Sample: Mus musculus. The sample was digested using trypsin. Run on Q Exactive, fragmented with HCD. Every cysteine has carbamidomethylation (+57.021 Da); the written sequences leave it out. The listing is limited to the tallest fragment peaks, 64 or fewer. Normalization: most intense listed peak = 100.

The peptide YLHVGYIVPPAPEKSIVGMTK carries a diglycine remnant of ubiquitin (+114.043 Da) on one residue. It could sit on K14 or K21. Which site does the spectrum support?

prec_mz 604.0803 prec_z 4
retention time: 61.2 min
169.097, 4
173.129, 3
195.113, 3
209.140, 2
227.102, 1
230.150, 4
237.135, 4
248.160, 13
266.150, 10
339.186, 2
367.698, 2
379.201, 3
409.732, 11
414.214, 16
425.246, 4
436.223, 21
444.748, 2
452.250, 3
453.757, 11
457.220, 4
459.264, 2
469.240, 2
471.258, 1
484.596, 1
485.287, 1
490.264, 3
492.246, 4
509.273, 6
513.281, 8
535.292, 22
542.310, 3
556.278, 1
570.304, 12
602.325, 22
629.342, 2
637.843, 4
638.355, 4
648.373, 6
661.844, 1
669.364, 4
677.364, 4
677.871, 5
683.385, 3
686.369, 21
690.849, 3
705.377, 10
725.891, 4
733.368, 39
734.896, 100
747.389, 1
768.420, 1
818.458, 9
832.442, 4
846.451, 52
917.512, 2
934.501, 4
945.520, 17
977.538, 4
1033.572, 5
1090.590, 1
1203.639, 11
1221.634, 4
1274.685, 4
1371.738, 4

A fit to y2 at 248.160, y4 at 436.223 and y5 at 535.292 is obtained with K14 and not with K21. The modification is assigned to K14: YLHVGYIVPPAPEK(+114.04)SIVGMTK.

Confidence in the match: firm
Peak identities: internal PA = 169.10, internal PP = 195.11, internal HV-CO = 209.14, internal PE = 227.10, y2-H2O = 230.15, internal HV = 237.14, y2 = 248.16, internal PPA = 266.15, y3 = 379.20, b3 = 414.21, y4 = 436.22, internal HVGY = 457.22, internal PEK(+114.04) = 469.24, a4 = 485.29, y13^3+ = 490.26, internal PPAPE = 492.25, b4 = 513.28, y5 = 535.29, a5 = 542.31, b5 = 570.30, y10^2+ = 602.33, y11^2+ = 637.84, y6 = 648.37, y12-H2O^2+ = 677.36, y12-H2O^2+ isotope = 677.87, y12^2+ = 686.37, a6 = 705.38, y13-H2O^2+ = 725.89, b6 = 733.37, y13^2+ = 734.90, internal PEK(+114.04)SIV = 768.42, a7 = 818.46, b7 = 846.45, b8 = 945.52, y8 = 977.54, y10 = 1203.64, y11 = 1274.69, y12 = 1371.74